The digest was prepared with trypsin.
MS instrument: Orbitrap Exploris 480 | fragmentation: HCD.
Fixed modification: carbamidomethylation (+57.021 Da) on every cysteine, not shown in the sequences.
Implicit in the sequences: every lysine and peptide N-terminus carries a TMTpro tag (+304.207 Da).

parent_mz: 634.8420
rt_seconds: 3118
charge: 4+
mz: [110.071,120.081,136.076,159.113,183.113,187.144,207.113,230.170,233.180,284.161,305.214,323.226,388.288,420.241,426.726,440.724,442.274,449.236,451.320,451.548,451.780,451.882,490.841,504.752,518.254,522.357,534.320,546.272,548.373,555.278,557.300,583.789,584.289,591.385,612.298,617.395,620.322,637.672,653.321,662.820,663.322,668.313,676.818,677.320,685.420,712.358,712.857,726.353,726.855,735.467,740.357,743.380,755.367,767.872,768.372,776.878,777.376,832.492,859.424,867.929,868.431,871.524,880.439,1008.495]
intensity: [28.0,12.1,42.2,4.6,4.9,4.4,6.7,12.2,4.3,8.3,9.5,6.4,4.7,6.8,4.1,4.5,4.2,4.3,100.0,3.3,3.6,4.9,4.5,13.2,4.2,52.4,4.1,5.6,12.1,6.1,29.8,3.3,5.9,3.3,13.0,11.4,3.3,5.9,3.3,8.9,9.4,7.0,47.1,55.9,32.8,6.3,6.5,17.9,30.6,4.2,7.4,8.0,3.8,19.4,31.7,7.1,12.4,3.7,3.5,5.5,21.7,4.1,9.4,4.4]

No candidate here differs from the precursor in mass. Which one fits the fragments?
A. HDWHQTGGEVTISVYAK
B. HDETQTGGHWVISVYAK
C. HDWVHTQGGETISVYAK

Choose A, HDWHQTGGEVTISVYAK. Matched b and y ions per candidate: 19 for A, 8 for B and 10 for C.

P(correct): 0.99
Identified fragments: {"y1": 451.32, "b9++ 13C": 677.32, "y2": 522.36, "b9++": 676.82, "immonium Y": 136.08, "y3": 685.42, "b11-H2O++ 13C": 768.37, "b10++ 13C": 726.86, "b2": 557.30, "immonium H": 110.07, "b11-H2O++": 767.87, "b10++": 726.35, "b5++": 504.75, "b8++": 612.30, "b11++ 13C": 777.38, "cleaved tag": 305.21, "b4": 880.44, "b3": 743.38, "b11++": 776.88, "b6++": 555.28, "b6-H2O++": 546.27, "b13-H2O++": 867.93, "b9+++ 13C": 451.88, "b4++": 440.72, "b5": 1008.50, "b11+++": 518.25, "b1": 442.27, "y7-H2O++": 534.32, "y5": 871.52, "b9+++": 451.55, "b7++": 583.79}